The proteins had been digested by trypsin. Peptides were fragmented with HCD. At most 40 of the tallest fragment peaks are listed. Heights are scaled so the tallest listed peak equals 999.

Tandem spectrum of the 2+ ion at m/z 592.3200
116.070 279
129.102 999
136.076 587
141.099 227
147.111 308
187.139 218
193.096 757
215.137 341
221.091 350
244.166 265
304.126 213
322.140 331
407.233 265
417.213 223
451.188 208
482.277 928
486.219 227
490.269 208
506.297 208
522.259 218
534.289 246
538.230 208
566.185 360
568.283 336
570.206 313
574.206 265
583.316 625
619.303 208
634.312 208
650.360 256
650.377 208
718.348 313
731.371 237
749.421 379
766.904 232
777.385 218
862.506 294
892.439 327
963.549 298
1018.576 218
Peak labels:
147.11 y1
244.17 y2
407.23 y3
522.26 y4
650.36 y5
749.42 y6
862.51 y7
963.55 y8
482.28 y8^2
221.09 b2
322.14 b3
534.29 b5
129.10 y1-H2O
304.13 b3-H2O
417.21 b4-H2O
193.10 a2
506.30 a5
583.32 parent-H2O^2
215.14 TL internal
136.08 Y immonium
Assignment: GYTLVKDYPK
Match confidence: confident, 99%
Calculated mass: 1182.6285 Da; Precursor error: -2.6 ppm; Intensity explained: 62%; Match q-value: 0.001; Cleavage: one end was not made by the enzyme; Order not shown by the fragments: G1-Y2